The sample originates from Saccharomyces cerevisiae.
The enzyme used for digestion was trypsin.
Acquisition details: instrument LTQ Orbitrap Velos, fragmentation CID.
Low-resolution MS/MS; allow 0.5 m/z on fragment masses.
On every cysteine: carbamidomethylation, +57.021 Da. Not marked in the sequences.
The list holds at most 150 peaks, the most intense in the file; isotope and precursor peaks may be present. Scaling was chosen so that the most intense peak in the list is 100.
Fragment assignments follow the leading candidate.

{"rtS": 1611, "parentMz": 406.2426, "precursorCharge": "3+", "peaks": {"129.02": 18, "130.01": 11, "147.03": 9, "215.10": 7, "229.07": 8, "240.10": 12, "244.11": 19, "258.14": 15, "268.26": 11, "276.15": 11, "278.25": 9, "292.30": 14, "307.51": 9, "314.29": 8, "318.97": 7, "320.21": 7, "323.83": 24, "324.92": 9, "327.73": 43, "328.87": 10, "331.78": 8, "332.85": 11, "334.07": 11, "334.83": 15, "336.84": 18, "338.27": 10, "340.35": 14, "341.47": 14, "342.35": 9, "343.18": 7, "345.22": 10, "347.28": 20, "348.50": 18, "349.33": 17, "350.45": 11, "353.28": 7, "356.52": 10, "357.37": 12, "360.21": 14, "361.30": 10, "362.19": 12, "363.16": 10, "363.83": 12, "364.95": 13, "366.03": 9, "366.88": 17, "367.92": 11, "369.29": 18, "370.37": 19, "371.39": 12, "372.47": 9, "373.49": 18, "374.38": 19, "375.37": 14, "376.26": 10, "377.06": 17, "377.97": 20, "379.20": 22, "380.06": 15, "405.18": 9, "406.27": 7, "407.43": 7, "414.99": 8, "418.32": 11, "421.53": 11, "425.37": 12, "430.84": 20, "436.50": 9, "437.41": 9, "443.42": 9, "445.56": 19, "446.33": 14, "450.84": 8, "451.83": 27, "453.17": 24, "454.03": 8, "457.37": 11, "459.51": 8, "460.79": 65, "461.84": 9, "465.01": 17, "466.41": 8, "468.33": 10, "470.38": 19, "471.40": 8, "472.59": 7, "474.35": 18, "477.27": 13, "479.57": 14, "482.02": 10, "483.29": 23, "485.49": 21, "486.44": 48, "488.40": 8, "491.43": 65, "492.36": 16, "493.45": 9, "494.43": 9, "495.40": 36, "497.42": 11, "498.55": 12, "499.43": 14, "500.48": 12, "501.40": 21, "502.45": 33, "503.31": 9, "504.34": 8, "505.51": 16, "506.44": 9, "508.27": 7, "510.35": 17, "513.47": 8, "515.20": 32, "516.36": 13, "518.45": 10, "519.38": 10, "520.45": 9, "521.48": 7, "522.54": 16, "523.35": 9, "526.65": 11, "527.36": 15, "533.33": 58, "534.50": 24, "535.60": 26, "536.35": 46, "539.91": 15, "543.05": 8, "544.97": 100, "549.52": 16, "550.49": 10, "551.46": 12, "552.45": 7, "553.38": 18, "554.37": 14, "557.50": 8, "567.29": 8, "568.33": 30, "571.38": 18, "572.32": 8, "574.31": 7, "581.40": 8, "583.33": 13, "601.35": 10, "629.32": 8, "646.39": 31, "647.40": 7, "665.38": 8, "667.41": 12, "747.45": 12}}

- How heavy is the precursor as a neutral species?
  The neutral mass is 1215.706 Da, from (m/z − 1.00728) × 3.

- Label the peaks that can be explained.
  [(147.03, "y1"), (276.15, "y2"), (533.33, "y4"), (646.39, "y5"), (747.45, "y6"), (374.38, "y6++"), (495.40, "y8++"), (544.97, "y9++"), (470.38, "b4"), (571.38, "b5"), (534.50, "y4 isotope"), (572.32, "b5 isotope"), (647.40, "y5 isotope")]

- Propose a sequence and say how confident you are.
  {"KVEITLEKEK": "confident, 99%"}

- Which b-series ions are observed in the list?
  b4 and b5.

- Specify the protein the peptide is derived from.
  Protein ERP2 (ERP2, P39704), residues 116 to 125 (shared; other genes: 1).